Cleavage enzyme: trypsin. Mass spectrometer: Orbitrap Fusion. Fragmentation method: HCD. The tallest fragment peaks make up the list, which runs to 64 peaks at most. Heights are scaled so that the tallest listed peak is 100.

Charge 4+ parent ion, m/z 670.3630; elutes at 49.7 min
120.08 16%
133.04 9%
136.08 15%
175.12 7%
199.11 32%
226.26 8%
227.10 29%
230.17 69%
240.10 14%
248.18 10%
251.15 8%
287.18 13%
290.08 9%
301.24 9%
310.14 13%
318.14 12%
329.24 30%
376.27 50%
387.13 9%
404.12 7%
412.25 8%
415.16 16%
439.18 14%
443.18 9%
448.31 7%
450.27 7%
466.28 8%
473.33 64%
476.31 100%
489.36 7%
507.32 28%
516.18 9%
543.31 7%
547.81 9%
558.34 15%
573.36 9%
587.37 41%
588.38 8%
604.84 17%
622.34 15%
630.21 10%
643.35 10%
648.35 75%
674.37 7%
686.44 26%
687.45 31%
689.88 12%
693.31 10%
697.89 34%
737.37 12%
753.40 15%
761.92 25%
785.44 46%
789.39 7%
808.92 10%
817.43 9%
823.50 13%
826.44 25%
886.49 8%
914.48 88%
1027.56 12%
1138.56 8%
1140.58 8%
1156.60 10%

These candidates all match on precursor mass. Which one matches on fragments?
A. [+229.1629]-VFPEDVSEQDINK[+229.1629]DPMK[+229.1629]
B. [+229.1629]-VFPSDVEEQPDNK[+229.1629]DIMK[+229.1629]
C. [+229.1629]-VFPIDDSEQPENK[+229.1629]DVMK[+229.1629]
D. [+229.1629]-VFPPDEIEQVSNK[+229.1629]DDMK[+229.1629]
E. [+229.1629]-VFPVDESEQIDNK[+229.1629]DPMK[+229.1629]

Pick D, [+229.1629]-VFPPDEIEQVSNK[+229.1629]DDMK[+229.1629]. Series b and y, matched ions: 6 for A, 5 for B, 6 for C, 17 for D and 5 for E.

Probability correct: 99%
Assignments: 376.27 [y1] | 507.32 [y2] | 622.34 [y3] | 737.37 [y4] | 547.81 [y5 2+] | 604.84 [y6 2+] | 648.35 [y7 2+] | 697.89 [y8 2+] | 761.92 [y9 2+] | 826.44 [y10 2+] | 329.24 [b1] | 476.31 [b2] | 573.36 [b3] | 785.44 [b5] | 914.48 [b6] | 1027.56 [b7] | 1156.60 [b8] | 753.40 [y9-NH3 2+] | 817.43 [y10-H2O 2+] | 301.24 [a1] | 448.31 [a2] | 886.49 [a6] | 310.14 [int PPD] | 439.18 [int PPDE] | 674.37 [int SNK[+229.1629]D] | 120.08 [immonium F] | 230.17 [tag ion]